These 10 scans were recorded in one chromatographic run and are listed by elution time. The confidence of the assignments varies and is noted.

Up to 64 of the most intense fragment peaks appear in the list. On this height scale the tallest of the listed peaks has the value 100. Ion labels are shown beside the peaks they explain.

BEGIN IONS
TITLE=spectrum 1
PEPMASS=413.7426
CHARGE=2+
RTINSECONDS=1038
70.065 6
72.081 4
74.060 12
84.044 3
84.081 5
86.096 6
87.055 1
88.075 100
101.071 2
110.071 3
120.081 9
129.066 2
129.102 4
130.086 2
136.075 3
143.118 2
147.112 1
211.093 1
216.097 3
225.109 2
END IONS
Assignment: unidentified
Observed mass: 825.471 Da

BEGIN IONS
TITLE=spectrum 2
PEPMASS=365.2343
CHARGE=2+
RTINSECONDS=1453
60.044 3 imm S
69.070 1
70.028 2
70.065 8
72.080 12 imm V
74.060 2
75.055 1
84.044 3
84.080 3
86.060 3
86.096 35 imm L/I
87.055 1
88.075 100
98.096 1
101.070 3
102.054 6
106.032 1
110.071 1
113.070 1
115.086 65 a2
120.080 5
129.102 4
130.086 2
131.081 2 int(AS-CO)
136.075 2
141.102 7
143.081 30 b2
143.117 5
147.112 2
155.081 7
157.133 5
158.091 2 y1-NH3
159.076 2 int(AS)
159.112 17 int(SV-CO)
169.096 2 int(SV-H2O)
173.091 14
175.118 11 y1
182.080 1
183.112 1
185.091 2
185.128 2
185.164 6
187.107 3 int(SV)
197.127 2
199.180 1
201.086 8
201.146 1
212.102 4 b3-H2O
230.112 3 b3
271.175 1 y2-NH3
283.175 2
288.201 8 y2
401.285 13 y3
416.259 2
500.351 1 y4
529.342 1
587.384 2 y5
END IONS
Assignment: AASVIIR (prob. 98%)
Mods: none | Observed mass: 728.454 Da

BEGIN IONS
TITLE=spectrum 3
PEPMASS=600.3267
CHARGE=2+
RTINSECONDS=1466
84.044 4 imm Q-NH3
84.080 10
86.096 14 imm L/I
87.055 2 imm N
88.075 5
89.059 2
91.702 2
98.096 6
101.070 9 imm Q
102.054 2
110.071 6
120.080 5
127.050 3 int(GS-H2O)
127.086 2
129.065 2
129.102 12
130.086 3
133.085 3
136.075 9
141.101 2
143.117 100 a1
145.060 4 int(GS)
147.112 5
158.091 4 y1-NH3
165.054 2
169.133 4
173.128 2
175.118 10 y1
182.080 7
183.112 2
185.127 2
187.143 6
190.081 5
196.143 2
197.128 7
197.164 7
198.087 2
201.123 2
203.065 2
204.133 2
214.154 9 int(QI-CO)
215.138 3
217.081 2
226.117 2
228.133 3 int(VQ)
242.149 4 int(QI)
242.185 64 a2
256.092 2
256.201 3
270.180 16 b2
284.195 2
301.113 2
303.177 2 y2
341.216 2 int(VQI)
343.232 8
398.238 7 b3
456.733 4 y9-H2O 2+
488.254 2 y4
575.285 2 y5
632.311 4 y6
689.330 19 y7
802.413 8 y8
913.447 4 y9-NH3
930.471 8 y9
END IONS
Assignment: (cam)-IVQIGGSNAQR (prob. 70%)
Observed mass: 1198.639 Da

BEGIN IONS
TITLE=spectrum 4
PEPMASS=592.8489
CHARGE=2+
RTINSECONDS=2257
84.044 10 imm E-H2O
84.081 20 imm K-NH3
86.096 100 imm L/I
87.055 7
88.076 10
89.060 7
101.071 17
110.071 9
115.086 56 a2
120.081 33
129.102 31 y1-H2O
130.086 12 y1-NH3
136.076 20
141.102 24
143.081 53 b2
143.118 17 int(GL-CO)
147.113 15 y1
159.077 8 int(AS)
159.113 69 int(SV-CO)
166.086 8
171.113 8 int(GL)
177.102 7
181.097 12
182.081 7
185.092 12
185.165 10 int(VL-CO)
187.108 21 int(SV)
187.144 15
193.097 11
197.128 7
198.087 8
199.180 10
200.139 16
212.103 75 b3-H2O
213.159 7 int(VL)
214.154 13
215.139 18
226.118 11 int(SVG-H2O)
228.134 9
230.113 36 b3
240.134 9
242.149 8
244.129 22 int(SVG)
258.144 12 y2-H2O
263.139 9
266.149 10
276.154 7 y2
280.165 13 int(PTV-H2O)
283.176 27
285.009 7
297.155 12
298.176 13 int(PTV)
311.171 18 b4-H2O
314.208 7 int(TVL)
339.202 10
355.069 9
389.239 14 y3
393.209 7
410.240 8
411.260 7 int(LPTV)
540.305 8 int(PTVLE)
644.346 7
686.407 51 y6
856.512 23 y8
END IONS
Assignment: AASVGLPTVLEK (prob. 99%)
Mods: none | Observed mass: 1183.683 Da

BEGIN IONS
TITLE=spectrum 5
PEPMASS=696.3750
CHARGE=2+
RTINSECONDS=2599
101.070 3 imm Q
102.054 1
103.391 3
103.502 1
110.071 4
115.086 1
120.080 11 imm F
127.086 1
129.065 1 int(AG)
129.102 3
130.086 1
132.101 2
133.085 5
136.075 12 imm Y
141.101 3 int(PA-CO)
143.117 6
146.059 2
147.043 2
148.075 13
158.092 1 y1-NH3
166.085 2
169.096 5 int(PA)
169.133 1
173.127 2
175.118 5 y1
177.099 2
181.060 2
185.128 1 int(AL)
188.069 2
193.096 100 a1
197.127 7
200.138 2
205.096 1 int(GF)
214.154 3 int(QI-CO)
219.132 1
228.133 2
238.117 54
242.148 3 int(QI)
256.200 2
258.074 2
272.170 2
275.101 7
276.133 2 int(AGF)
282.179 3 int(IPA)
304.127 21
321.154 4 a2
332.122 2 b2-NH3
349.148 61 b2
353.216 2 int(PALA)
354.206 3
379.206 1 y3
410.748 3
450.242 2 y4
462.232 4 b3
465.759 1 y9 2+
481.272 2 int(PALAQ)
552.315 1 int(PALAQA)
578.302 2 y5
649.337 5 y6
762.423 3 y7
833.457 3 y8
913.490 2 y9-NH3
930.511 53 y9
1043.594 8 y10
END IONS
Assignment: (cam)-YQIPALAQAGFR (prob. 70%)
Observed mass: 1390.735 Da

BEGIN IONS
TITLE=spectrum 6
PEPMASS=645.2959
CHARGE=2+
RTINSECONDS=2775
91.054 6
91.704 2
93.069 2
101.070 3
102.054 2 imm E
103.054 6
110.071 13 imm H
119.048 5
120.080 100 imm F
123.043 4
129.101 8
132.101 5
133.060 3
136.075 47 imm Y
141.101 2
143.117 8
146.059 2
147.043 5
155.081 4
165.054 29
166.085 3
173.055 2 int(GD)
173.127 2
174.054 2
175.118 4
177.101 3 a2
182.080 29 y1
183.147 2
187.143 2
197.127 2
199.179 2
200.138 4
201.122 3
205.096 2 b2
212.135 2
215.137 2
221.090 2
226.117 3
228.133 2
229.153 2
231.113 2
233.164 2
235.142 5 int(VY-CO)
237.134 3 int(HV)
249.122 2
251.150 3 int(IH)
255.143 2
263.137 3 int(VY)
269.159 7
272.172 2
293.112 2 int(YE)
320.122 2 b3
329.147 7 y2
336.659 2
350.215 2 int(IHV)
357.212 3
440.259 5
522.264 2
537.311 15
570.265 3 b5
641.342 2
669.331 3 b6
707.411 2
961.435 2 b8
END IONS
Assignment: FGDIHVYEFY (prob. 75%)
Observed mass: 1288.577 Da

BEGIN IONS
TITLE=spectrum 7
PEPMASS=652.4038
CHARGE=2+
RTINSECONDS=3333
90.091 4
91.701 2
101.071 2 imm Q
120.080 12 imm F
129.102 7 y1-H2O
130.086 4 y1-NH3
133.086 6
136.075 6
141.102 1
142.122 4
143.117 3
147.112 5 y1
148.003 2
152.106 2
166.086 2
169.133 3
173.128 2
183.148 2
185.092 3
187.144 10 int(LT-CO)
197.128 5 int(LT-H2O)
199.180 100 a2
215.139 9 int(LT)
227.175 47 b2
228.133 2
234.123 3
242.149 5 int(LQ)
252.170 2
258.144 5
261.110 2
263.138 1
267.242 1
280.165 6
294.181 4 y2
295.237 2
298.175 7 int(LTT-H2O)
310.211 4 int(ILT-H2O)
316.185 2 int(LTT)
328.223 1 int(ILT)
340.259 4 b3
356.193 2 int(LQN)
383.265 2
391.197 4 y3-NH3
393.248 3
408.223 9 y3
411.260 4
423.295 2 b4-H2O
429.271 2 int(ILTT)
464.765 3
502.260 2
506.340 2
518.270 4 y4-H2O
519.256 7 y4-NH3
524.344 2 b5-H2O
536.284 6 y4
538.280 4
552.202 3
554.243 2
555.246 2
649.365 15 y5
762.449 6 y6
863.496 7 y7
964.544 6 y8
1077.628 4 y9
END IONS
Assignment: LILTTILQNFK (prob. 99%)
Mods: none | Observed mass: 1302.793 Da

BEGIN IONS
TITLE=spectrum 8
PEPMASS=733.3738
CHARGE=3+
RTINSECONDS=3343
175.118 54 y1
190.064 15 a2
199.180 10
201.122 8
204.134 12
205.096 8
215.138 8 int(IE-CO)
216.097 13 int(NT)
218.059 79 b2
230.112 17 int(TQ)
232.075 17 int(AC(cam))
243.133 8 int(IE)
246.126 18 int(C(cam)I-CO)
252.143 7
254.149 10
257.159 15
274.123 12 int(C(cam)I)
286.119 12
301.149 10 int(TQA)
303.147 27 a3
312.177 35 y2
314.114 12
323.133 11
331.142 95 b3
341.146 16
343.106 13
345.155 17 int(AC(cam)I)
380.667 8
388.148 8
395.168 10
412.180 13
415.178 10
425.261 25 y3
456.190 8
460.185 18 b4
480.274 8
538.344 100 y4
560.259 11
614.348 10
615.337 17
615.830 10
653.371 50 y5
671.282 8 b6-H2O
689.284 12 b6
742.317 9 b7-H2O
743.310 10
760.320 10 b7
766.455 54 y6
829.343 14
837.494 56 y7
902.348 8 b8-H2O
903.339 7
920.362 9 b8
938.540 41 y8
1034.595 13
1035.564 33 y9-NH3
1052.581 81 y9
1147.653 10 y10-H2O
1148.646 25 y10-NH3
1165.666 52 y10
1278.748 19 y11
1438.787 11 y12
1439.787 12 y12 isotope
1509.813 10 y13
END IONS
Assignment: C(cam)GIETQAC(cam)ILNTALDLLHR (prob. 99%)
Mods: carbamidomethylation on C1 and carbamidomethylation on C8 | Observed mass: 2197.100 Da

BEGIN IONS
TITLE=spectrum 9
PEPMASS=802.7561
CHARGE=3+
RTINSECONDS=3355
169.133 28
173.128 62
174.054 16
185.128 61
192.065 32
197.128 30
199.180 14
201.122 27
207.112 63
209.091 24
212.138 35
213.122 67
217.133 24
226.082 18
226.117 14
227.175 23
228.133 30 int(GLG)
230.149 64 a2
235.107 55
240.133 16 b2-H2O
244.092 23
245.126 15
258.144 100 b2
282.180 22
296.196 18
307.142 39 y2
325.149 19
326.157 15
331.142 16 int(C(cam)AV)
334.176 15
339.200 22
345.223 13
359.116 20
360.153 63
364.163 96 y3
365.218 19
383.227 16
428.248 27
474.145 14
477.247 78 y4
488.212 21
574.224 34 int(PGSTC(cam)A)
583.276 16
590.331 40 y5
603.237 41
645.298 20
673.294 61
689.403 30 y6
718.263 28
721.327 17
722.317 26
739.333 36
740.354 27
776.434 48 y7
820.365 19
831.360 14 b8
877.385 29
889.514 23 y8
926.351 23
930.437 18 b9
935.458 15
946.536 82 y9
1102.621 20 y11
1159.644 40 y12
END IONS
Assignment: (cam)-VTPGSTC(cam)AVFGLGGVGLSVIIGC(cam)K (prob. 70%)
Observed mass: 2405.246 Da

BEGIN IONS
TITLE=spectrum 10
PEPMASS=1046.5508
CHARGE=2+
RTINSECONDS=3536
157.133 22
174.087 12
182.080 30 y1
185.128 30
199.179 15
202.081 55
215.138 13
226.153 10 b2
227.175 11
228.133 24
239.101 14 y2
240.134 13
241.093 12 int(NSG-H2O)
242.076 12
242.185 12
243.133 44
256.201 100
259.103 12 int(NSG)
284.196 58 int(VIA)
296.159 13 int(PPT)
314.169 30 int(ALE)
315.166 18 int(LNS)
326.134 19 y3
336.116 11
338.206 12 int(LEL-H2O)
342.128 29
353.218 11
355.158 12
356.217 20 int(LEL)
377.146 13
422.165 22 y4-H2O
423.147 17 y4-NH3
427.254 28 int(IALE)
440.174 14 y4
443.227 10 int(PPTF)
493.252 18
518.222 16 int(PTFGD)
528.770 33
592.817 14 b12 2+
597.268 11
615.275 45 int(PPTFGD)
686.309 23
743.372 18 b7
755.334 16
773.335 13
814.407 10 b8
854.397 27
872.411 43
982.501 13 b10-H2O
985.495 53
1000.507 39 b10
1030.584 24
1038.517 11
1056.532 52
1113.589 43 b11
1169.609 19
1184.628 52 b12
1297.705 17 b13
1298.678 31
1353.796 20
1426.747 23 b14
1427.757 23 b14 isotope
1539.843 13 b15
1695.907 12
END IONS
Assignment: KPPTFGDASVIALELLNSGY (prob. 99%)
Mods: none | Observed mass: 2091.087 Da

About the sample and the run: Protein digestion was performed with trypsin. The method of fragmentation was HCD.